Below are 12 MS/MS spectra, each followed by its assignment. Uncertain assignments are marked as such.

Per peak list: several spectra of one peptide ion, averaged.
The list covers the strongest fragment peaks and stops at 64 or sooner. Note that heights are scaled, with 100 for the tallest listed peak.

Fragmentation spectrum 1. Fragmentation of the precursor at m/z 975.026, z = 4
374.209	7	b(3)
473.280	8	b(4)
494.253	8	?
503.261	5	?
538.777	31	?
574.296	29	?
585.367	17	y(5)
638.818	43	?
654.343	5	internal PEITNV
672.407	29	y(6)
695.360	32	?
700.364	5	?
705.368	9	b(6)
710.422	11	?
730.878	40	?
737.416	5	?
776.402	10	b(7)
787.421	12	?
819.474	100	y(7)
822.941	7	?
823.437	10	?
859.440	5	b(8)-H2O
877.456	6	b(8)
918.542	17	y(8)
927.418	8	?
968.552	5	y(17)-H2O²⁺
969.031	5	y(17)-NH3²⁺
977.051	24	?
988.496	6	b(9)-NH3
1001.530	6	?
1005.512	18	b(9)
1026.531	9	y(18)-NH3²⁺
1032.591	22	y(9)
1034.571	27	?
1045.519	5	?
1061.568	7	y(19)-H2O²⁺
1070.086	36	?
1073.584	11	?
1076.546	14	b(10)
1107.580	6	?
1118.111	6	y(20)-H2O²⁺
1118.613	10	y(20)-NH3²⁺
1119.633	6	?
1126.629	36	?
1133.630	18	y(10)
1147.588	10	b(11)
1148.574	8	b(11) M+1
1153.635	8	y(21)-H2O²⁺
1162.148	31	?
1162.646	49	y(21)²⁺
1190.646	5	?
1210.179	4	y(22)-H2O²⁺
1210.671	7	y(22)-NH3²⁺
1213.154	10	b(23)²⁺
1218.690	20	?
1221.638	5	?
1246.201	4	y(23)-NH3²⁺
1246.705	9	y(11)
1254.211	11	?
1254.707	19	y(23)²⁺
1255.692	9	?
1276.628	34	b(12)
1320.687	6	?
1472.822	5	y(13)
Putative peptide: YPIVTMATQAAELALALADN[Deamidated]RPLPEITNVFSPTLVR, 50% / YPIVTMATQ[Deamidated]AAELALALADNRPLPEITNVFSPTLVR, 25% / YPIVTMATQAAELALALADNR[Deamidated]PLPEITNVFSPTLVR, 20%
Localization is not certain.

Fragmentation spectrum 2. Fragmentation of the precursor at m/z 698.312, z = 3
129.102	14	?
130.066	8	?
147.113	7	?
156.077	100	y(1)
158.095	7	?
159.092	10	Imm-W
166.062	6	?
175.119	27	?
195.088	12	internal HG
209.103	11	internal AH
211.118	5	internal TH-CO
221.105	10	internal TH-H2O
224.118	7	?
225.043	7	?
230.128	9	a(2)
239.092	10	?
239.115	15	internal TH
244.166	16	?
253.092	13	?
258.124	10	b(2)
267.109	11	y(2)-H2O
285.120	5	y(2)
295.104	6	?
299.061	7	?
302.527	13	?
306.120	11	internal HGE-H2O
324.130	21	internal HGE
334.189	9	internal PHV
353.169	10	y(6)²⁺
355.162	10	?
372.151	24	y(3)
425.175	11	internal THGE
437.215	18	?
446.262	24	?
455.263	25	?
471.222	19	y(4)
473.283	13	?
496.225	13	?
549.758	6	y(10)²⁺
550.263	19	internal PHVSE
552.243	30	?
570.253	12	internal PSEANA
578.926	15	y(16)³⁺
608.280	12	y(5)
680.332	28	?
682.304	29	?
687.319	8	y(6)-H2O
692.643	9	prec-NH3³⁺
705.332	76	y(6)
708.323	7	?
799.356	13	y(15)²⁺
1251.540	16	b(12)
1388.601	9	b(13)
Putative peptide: WATHGEPSEANAHPHVSEH, 99%
Bonds covered: 11 of 18

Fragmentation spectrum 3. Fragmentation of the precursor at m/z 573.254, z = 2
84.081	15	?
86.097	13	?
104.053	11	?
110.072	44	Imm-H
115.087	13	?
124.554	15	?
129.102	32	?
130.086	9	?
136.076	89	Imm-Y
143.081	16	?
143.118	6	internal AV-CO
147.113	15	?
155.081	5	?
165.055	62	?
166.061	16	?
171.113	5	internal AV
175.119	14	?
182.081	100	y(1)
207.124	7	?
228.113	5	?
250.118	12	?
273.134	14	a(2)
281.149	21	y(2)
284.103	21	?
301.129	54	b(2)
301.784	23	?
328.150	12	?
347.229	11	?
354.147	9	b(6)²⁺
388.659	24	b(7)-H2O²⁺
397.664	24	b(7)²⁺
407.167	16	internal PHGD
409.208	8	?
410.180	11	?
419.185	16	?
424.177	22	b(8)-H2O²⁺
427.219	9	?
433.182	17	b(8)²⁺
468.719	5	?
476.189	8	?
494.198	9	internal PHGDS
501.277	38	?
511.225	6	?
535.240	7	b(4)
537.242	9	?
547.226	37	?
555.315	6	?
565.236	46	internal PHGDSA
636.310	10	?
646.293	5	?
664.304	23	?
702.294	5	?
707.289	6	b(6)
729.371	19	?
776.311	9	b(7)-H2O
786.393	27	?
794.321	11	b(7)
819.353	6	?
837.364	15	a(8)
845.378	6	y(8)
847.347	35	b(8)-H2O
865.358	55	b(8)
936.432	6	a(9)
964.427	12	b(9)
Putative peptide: YHPHGDSAVY, 99%
Bonds covered: 6 of 9

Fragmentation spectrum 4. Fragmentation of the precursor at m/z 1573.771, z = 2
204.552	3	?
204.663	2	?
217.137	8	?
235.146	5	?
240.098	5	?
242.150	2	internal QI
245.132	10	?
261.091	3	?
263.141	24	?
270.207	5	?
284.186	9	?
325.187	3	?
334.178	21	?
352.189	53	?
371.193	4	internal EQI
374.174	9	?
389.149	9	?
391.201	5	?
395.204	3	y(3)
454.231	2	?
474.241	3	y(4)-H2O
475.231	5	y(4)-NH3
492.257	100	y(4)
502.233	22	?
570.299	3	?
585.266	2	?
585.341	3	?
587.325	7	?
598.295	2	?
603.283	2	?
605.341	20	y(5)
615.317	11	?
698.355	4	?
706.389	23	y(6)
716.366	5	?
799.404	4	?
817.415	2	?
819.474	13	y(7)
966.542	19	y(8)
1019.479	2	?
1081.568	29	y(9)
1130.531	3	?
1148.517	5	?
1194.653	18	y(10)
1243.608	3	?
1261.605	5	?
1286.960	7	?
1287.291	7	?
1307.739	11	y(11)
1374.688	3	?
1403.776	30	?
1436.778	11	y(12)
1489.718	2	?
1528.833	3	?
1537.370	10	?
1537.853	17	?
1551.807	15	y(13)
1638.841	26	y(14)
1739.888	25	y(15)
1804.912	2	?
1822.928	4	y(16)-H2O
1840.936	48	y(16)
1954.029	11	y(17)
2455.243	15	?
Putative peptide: FDDAARLM[Oxidation]EQITTSDELIDFLTLPGYR, 99%
Bonds covered: 15 of 26

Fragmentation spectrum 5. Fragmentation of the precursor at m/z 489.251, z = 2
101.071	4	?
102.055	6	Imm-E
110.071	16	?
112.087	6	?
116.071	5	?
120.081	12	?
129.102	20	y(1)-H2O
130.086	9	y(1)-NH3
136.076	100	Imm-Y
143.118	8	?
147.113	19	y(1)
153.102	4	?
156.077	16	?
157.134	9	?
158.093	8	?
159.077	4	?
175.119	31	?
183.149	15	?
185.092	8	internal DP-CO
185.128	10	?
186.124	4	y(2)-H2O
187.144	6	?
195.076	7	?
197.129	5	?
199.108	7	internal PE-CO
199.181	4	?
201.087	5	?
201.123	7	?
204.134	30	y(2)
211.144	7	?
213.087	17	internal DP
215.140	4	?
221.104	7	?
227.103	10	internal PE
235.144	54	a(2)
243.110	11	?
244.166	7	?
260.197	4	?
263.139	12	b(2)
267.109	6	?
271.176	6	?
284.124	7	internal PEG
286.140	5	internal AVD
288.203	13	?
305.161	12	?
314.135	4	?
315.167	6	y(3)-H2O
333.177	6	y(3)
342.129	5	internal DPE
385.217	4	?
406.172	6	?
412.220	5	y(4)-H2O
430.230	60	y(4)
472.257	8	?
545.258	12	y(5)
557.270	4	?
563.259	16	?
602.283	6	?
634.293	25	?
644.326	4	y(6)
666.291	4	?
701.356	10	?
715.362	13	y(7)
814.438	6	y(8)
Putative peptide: YVAVDPEGK, 99%
Bonds covered: 8 of 8

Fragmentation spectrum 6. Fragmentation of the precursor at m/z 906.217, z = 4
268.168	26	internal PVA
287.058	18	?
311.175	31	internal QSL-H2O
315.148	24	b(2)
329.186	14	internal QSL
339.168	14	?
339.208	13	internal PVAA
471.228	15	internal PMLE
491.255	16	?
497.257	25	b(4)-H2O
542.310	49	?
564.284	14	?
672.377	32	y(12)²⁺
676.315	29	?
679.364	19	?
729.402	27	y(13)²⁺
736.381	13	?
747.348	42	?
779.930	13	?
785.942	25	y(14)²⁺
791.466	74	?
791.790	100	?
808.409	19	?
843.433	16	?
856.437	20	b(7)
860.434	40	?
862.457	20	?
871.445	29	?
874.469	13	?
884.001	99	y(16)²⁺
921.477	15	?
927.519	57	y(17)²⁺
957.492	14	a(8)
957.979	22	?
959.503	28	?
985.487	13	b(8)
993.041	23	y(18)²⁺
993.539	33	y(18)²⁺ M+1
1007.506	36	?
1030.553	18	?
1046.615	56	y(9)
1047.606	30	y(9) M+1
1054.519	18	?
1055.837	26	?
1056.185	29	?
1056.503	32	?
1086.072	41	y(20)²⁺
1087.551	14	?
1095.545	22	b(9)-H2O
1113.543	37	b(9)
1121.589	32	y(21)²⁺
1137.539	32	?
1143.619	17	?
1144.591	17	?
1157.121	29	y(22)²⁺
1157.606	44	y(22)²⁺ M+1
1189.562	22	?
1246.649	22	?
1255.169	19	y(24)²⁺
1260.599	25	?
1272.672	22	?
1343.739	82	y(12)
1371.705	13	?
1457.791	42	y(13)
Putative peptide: WQSLPMLEQPVAAGEMSPVINPAEPKDIVGYVR, 70% / WQALPM[Oxidation]LEQPVAAGEMSPVINPAEPKDIVGYVR, 20%

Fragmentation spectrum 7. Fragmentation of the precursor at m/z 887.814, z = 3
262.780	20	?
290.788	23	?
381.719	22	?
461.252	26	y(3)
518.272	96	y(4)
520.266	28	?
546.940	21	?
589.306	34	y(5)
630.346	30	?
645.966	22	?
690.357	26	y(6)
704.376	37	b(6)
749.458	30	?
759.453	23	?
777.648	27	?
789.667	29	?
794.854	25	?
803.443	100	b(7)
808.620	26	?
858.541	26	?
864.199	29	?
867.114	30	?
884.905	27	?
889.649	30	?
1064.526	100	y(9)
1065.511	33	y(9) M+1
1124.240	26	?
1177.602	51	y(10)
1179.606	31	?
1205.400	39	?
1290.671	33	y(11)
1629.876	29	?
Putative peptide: YAWVALVPTAWLLIC[Carbamidomethyl]TLTAGWQK, 90%
Bonds covered: 9 of 22

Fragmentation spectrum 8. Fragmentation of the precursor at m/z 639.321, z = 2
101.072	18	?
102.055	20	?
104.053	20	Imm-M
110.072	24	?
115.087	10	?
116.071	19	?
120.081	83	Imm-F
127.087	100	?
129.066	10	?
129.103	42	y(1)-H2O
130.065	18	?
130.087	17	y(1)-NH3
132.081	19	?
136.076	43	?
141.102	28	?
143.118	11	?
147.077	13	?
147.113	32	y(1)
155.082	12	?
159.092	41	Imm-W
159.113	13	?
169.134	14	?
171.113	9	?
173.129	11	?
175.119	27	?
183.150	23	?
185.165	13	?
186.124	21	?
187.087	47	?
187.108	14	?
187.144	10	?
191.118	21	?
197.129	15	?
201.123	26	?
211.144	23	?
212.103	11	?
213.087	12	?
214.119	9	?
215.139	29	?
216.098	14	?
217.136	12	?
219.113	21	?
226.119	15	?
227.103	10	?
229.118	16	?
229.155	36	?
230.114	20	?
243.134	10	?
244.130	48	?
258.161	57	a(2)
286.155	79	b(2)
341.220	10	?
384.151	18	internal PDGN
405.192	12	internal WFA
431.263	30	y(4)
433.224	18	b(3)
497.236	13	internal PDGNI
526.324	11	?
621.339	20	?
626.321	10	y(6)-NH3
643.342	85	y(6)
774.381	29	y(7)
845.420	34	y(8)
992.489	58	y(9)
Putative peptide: VWFAMPDGNIK, 99%
Bonds covered: 6 of 10

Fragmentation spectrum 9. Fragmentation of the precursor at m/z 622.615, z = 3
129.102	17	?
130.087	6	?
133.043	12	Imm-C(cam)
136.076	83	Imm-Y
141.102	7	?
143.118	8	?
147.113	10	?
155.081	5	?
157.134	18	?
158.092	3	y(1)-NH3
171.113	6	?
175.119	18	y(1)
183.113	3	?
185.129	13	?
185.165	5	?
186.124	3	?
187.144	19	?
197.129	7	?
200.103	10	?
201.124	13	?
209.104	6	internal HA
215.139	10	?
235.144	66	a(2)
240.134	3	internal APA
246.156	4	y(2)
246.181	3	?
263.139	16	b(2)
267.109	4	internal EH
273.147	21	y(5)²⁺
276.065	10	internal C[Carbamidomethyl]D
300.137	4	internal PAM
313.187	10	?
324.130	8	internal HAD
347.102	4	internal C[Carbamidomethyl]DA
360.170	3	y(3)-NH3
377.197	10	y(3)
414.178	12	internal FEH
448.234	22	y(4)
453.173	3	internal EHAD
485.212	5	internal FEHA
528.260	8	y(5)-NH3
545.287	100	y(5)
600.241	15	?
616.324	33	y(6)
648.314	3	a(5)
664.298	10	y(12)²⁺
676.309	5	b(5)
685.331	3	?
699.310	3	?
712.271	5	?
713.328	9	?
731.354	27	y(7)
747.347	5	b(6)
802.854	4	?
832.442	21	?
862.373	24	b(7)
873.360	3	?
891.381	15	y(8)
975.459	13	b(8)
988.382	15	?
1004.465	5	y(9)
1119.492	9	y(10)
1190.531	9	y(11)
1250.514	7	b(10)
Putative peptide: YVFEHADIC[Carbamidomethyl]DAPAMAR, 99%
Bonds covered: 13 of 15

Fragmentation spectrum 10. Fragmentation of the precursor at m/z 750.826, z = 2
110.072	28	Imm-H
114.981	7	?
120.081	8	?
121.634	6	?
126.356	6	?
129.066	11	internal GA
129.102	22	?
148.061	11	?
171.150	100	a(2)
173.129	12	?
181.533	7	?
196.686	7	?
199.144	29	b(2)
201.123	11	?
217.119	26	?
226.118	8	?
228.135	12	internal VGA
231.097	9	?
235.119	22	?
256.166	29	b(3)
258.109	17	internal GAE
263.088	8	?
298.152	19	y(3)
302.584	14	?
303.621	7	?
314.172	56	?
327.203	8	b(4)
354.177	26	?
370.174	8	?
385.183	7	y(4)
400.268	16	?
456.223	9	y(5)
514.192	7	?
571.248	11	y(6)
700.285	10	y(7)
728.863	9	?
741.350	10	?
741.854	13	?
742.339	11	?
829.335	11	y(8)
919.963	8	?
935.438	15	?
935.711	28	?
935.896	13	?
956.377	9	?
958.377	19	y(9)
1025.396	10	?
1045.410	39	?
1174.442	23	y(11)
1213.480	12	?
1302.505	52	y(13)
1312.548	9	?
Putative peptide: VVGAESEEEDASHAA, 99%
Bonds covered: 10 of 14

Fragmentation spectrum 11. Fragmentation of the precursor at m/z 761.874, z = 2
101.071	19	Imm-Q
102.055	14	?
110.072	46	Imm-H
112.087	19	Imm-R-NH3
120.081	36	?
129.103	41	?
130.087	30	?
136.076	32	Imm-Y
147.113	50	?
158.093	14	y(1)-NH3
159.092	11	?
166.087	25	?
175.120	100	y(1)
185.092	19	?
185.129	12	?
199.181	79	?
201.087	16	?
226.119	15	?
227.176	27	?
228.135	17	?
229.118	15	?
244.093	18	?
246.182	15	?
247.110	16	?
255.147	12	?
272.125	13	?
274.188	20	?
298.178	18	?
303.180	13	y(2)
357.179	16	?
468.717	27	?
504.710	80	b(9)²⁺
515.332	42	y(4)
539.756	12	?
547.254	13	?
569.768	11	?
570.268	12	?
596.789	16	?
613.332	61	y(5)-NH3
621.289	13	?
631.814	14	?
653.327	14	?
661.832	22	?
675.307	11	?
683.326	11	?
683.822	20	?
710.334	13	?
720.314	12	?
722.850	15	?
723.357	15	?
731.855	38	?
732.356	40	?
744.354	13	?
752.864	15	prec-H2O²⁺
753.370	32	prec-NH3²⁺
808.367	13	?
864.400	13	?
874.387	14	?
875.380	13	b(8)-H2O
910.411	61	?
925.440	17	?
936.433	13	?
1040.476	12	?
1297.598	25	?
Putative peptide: AEAIHYIGDLVQR and a potassium ion in place of a proton (+37.956 Da), position not fixed by the fragments, 90%

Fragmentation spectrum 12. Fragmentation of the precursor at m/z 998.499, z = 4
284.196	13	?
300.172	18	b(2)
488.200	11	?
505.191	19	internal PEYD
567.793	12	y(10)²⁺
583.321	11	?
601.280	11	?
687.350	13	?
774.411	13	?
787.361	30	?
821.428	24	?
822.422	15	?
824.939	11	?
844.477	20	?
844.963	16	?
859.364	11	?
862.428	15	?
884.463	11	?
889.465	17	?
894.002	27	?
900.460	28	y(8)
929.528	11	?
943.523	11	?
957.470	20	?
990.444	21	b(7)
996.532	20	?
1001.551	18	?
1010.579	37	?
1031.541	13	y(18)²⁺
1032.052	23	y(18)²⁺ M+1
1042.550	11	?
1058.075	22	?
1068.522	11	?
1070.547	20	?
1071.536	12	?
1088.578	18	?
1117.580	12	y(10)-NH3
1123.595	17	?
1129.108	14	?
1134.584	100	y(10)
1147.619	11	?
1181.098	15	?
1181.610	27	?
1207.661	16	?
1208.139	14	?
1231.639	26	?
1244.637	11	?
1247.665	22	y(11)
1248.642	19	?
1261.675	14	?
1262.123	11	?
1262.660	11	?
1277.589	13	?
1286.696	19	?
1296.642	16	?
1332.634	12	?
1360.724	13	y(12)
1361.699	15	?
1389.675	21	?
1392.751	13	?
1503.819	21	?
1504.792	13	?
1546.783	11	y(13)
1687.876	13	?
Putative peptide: WLPEYDWPAVDN[Deamidated]ESLLATLETWLLPHMTGVHSLR, 60%

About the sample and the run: Organism of origin: Escherichia coli. MS/MS fragmentation: HCD.